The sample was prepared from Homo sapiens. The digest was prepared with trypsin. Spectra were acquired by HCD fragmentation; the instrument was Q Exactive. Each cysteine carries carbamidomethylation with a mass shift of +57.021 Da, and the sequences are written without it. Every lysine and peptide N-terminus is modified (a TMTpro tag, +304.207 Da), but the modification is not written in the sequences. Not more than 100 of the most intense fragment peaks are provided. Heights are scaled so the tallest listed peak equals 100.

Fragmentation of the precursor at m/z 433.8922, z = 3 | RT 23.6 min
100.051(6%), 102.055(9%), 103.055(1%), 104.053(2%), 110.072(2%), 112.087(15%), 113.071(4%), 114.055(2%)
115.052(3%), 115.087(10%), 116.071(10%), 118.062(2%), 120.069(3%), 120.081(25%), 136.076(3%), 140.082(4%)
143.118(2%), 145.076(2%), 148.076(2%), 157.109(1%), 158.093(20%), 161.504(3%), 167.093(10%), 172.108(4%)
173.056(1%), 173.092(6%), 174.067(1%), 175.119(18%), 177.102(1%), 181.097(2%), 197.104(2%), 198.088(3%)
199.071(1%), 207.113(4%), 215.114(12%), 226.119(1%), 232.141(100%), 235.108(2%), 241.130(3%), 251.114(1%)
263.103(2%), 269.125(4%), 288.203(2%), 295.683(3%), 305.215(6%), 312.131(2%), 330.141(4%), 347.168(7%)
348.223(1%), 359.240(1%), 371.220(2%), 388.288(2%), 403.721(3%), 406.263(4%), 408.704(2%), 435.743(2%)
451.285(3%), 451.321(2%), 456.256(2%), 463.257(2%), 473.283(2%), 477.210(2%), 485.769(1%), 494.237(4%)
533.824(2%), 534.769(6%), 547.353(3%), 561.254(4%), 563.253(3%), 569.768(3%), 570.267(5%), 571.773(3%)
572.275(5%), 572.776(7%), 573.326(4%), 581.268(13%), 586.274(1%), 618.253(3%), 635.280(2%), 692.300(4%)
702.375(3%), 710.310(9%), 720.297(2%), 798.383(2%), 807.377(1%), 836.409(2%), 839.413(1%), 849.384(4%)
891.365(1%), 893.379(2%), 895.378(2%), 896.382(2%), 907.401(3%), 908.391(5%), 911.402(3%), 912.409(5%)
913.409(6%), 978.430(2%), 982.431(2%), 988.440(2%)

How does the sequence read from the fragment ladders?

Neutral precursor mass: 1298.655 Da, from m/z 433.8922 at charge 3+.

Series: y; read from: C-terminus; start: water plus a proton (19.018):
y1 175.119: +156.101 = R
y2 232.141: +57.022 = G
y3 347.168: +115.027 = D
y4 494.237: +147.069 = F
y5 581.268: +87.031 = S
y6 710.310: +129.042 = E
The gap from the last y ion to the whole peptide (MH+) is 589.35, which corresponds to perhaps E + R, or V + W, after taking off the terminal +304.21 (order unknown)

What the steps support is [gap 589.35]ESFDGR; they leave the rest open.

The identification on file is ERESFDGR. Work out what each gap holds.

(tmtpro)-ER weighs 589.351, for the gap of 589.35.
The peptide's calculated mass is 1298.654 Da.

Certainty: very strong, 99%
Ion assignments: y(2) 232.141 | imm F 120.081 | y(1)-NH3 158.093 | y(1) 175.119 | imm R-NH3 112.087 | y(5) 581.268 | y(2)-NH3 215.114 | y(6) 710.310 | imm E 102.055 | y(3) 347.168 | b(6)(2+) 534.769 | tag ion 305.215 | y(4) 494.237 | y(3)-NH3 330.141 | SF-CO internal 207.113 | y(6)-H2O 692.300 | a(1) 406.263 | y(7)-NH3 849.384 | b(3)-NH3 702.375 | b(2)(2+) 295.683 | y(5)-H2O 563.253 | b(4)(2+) 403.721 | FD internal 263.103 | SF internal 235.108 | y(4)-NH3 477.210 | y(1)-H2O 157.109 | DG internal 173.056